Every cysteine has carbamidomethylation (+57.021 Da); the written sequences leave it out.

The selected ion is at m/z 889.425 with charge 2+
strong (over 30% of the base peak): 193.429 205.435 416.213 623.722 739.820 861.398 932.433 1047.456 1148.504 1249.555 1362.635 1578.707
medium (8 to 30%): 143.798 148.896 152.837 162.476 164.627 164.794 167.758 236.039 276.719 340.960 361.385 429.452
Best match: AKTDITTDAPETTEER (90%)
Modified residues: none; Elemental formula: C72H120N20O32; Cleavages seen: 7 of 15; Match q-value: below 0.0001; Protein match: Hypothetical lipoprotein (Fjoh_0823, A5FLQ8); Position in protein: 286-301; Protein's organism: Flavobacterium johnsoniae; Order taken from the database: A1-K2, T3-D4, P10-R16
Annotated peaks: 416.213 -> b4, 861.398 -> y7, 932.433 -> y8, 1047.456 -> y9, 1148.504 -> y10, 1249.555 -> y11, 1362.635 -> y12, 1578.707 -> y14

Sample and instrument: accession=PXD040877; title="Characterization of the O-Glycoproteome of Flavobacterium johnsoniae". Material from Flavobacterium johnsoniae UW101 was analysed. Experimental condition: strain: UW101; extract: SDS-PAGE gel bands, trypsin digest. Digestion was done with trypsin. Mass spectrometer used: Orbitrap Fusion Lumos.